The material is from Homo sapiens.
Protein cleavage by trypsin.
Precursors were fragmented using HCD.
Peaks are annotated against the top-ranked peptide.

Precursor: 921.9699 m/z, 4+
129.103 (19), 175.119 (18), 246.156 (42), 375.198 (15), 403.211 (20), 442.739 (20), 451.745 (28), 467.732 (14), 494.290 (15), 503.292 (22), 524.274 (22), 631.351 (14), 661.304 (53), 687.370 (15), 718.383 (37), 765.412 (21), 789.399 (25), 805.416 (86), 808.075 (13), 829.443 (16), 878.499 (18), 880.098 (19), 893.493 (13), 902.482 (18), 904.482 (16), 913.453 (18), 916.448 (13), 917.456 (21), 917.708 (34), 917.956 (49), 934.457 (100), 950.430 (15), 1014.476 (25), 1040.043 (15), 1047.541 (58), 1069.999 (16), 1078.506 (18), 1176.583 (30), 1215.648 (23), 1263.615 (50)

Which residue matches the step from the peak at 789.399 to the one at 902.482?
The separation is 113.083, consistent with leucine or isoleucine (L/I) at residue mass 113.084.

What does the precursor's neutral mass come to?
Using (m/z − 1.00728) × 4, the mass is 3683.850 Da.

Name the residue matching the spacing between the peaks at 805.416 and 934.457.
Delta = 129.041; match: glutamate (E) (residue mass 129.043).

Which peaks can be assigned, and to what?
mz,ion
175.119,y1 +R
246.156,y2 +A
375.198,y3 +E
503.292,y4 +K
631.351,y5 +Q
718.383,y6 +S
805.416,y7 +S
403.211,y7(2+)
934.457,y8 +E
467.732,y8(2+)
1047.541,y9 +L
524.274,y9(2+)
1176.583,y10 +E
1263.615,y11 +S
950.430,y16(2+)
1014.476,y17(2+) +K
1078.506,y18(2+) +Q
661.304,b5
789.399,b6 +K
902.482,b7 +I
451.745,b7(2+)
1215.648,b10 +LAE
765.412,b12(2+) +WK
829.443,b13(2+) +Q
893.493,b14(2+) +K
808.075,b19(3+)
880.098,b21(3+) +SE
916.448,y8-H2O
1069.999,y18-NH3(2+)
442.739,b7-H2O(2+)
917.456,parent-H2O(4+)
917.708,parent-NH3(4+)
917.956,parent-NH3(4+) 13C

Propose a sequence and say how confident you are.
QRNFDKILAEWKQKYEESQSELESSQKEAR
Estimated probability: 85%
Runners-up: RQNFDKILAEWKQKYEESQSELESSQKEAR - 15%
The order of two neighbouring residues is in doubt.